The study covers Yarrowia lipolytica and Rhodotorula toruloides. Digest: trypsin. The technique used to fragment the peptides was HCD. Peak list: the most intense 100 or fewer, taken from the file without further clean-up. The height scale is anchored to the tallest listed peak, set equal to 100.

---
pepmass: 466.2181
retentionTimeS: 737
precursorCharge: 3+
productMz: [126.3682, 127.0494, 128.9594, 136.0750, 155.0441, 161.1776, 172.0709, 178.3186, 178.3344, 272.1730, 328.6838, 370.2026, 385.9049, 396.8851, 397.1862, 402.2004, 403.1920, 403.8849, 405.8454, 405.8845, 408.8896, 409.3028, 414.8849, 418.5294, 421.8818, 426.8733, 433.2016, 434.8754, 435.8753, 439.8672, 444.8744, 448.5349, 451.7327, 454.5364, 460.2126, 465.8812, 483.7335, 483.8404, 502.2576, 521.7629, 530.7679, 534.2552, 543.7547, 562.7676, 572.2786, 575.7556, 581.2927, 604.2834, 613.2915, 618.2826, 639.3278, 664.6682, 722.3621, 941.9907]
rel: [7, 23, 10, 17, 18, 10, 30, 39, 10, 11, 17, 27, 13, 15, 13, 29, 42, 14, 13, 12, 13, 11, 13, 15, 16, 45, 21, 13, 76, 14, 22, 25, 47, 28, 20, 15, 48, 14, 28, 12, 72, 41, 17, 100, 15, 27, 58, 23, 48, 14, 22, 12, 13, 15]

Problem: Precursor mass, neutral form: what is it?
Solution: That works out to 1395.632 Da: (m/z − 1.00728) × 3.

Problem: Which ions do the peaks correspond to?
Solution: 272.17 [y2 +PR], 328.68 [y6++], 402.20 [y7++ +M[Oxidation]], 483.73 [y8++ +Y], 534.26 [y9++ +T], 562.77 [y10++ +G], 613.29 [y11++ +T], 172.07 [b2 +GN], 639.33 [y6-NH3], 370.20 [y7-CH4SO++], 451.73 [y8-CH4SO++], 502.26 [y9-CH4SO++], 530.77 [y10-CH4SO++], 581.29 [y11-CH4SO++], 604.28 [y11-H2O++], 155.04 [b2-NH3], 460.21 [p-H2O+++], 136.08 [imm. Y]

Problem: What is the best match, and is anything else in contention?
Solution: GNTGTYM[Oxidation]GGNRPR
ID confidence: confident

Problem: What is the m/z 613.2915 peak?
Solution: The signal at m/z 613.2915 is annotated y11++: the last 11 residues (TGTYMGGNRPR), charge 2+.